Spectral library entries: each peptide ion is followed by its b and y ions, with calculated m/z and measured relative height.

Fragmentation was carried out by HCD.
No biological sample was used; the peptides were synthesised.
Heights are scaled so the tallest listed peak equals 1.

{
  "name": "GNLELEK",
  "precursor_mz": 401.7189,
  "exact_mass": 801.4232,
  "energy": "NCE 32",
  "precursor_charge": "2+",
  "msms": [[147.113, 0.77, "y1"], [172.072, 0.68, "b2"], [276.155, 0.56, "y2"], [285.156, 0.06, "b3"], [316.187, 0.03, "y5^2+"], [389.239, 1.00, "y3"], [518.282, 0.59, "y4"], [631.366, 0.66, "y5"]]
}

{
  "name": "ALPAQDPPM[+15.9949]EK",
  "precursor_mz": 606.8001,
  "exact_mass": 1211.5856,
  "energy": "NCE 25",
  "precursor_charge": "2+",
  "msms": [[185.128, 0.03, "b2"], [430.695, 0.01, "y7^2+"], [514.740, 1.00, "y9^2+"], [571.282, 0.01, "y10^2+"], [617.296, 0.22, "y5"], [732.323, 0.02, "y6"], [860.382, 0.03, "y7"], [931.419, 0.02, "y8"], [1028.472, 0.07, "y9"]]
}

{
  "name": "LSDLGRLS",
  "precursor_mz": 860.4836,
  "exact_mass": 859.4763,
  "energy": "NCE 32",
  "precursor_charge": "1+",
  "msms": [[201.123, 0.03, "b2"], [219.134, 0.02, "y2"], [316.150, 0.16, "b3"], [375.235, 0.02, "y3"], [429.234, 0.03, "b4"], [432.257, 0.03, "y4"], [486.256, 0.03, "b5"], [545.341, 1.00, "y5"], [642.357, 0.30, "b6"], [660.367, 0.06, "y6"], [747.400, 0.01, "y7"], [755.441, 0.12, "b7"]]
}

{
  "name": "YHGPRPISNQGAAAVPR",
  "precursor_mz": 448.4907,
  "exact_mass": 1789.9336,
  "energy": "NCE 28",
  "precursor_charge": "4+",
  "msms": [[175.119, 0.26, "y1"], [186.124, 0.03, "y3^2+"], [257.161, 0.04, "y5^2+"], [272.172, 0.43, "y2"], [292.679, 0.03, "y6^2+"], [301.130, 0.34, "b2"], [341.510, 0.03, "b9^3+"], [358.151, 0.04, "b3"], [371.240, 0.33, "y3"], [384.197, 0.11, "b10^3+"], [403.204, 0.11, "b11^3+"], [411.224, 0.10, "b7^2+"], [442.277, 0.70, "y4"], [454.741, 0.14, "b8^2+"], [511.762, 0.38, "b9^2+"], [513.314, 1.00, "y5"], [575.791, 0.12, "b10^2+"], [584.352, 0.18, "y6"], [604.302, 0.78, "b11^2+"], [639.821, 0.26, "b12^2+"], [641.373, 0.16, "y7"], [675.339, 0.14, "b13^2+"]]
}

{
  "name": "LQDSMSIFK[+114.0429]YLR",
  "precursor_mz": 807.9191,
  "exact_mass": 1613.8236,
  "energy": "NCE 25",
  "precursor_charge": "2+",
  "msms": [[175.119, 0.24, "y1"], [242.150, 0.44, "b2"], [288.203, 0.10, "y2"], [357.177, 0.24, "b3"], [444.209, 0.14, "b4"], [451.266, 0.22, "y3"], [687.348, 0.18, "y10^2+"], [693.404, 0.25, "y4"], [751.377, 0.38, "y11^2+"], [775.365, 0.76, "b7"], [840.473, 0.65, "y5"], [953.557, 0.27, "y6"], [1040.589, 0.81, "y7"], [1164.572, 0.10, "b9"], [1171.629, 0.22, "y8"], [1258.661, 0.27, "y9"], [1373.688, 1.00, "y10"], [1440.719, 0.14, "b11"]]
}

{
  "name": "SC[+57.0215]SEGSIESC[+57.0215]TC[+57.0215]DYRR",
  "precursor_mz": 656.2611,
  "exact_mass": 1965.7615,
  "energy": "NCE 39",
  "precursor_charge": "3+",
  "msms": [[175.119, 1.00, "y1"], [247.645, 0.07, "y3^2+"], [248.070, 0.62, "b2"], [335.102, 0.08, "b3"], [435.698, 0.05, "y6^2+"], [494.283, 0.42, "y3"], [515.713, 0.06, "y7^2+"], [559.229, 0.46, "y8^2+"], [609.310, 0.06, "y4"], [623.751, 0.27, "y9^2+"], [680.293, 0.21, "y10^2+"], [723.809, 0.21, "y11^2+"], [752.319, 0.99, "y12^2+"], [816.841, 0.22, "y13^2+"], [860.357, 0.66, "y14^2+"], [1030.419, 0.04, "y7"]]
}

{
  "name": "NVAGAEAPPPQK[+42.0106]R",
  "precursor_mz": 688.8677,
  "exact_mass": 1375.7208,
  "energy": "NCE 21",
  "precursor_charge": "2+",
  "msms": [[214.119, 0.06, "b2"], [285.156, 0.05, "b3"], [342.177, 0.03, "b4"], [382.724, 0.03, "y6^2+"], [413.214, 0.07, "b5"], [542.257, 0.11, "b6"], [570.336, 0.02, "y4"], [582.312, 0.11, "y11^2+"], [613.294, 0.35, "b7"], [667.389, 0.08, "y5"], [710.347, 0.03, "b8"], [764.441, 1.00, "y6"], [835.478, 0.18, "y7"], [964.521, 0.11, "y8"], [1035.558, 0.03, "y9"], [1092.580, 0.09, "y10"], [1163.617, 0.06, "y11"]]
}

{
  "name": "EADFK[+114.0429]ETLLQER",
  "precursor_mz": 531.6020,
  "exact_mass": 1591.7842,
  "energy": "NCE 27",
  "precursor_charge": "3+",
  "msms": [[175.119, 0.08, "y1"], [201.087, 0.03, "b2"], [216.614, 0.02, "y3^2+"], [273.156, 0.08, "y4^2+"], [304.162, 0.09, "y2"], [316.114, 0.03, "b3"], [329.698, 0.05, "y5^2+"], [432.220, 0.54, "y3"], [545.304, 1.00, "y4"], [565.812, 0.10, "y8^2+"], [639.346, 0.06, "y9^2+"], [658.388, 0.38, "y5"], [696.859, 0.09, "y10^2+"], [732.378, 0.09, "y11^2+"], [759.436, 0.19, "y6"], [888.479, 0.14, "y7"], [935.411, 0.03, "b7"], [1048.495, 0.03, "b8"]]
}

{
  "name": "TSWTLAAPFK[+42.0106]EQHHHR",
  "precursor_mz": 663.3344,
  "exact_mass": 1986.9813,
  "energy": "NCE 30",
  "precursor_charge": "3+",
  "msms": [[175.119, 0.16, "y1"], [189.087, 0.13, "b2"], [225.122, 0.01, "y3^2+"], [312.178, 0.18, "y2"], [375.166, 0.06, "b3"], [449.237, 0.18, "y3"], [476.214, 0.06, "b4"], [507.255, 0.06, "y7^2+"], [580.789, 0.06, "y8^2+"], [586.296, 0.10, "y4"], [589.298, 0.06, "b5"], [629.315, 1.00, "y9^2+"], [664.834, 0.50, "y10^2+"], [700.353, 0.71, "y11^2+"], [756.895, 0.53, "y12^2+"], [807.418, 0.52, "y13^2+"], [843.397, 0.13, "y6"], [900.458, 0.12, "y14^2+"], [1013.502, 0.05, "y7"], [1160.571, 0.04, "y8"], [1257.624, 0.16, "y9"], [1328.661, 0.02, "y10"]]
}

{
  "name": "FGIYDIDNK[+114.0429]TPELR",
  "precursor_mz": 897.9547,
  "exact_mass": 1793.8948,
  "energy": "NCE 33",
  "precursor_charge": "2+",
  "msms": [[175.119, 0.21, "y1"], [205.097, 0.19, "b2"], [288.203, 0.19, "y2"], [318.181, 0.31, "b3"], [514.298, 0.97, "y4"], [596.271, 0.19, "b5"], [615.346, 0.49, "y5"], [739.368, 0.06, "y11^2+"], [857.484, 0.20, "y6"], [971.527, 0.62, "y7"], [1086.554, 1.00, "y8"], [1199.638, 0.49, "y9"], [1314.665, 0.62, "y10"], [1477.728, 0.36, "y11"]]
}

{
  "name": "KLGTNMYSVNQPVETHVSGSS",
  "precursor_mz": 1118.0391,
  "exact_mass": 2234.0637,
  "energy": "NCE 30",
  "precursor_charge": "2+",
  "msms": [[299.208, 0.09, "b3"], [400.255, 0.14, "b4"], [514.298, 0.14, "b5"], [564.270, 0.09, "y11^2+"], [573.263, 0.64, "y6"], [645.339, 0.23, "b6"], [674.310, 0.45, "y7"], [803.353, 0.32, "y8"], [808.402, 0.45, "b7"], [831.911, 0.14, "b15^2+"], [895.434, 0.23, "b8"], [900.441, 0.91, "b16^2+"], [949.975, 0.95, "b17^2+"], [993.491, 0.59, "b18^2+"], [994.503, 0.36, "b9"], [999.474, 1.00, "y10"], [1022.002, 0.18, "b19^2+"], [1065.518, 0.23, "b20^2+"], [1108.546, 0.36, "b10"], [1127.533, 0.09, "y11"], [1236.604, 0.59, "b11"], [1241.576, 0.27, "y12"], [1427.676, 0.14, "y14"], [1432.725, 0.09, "b13"]]
}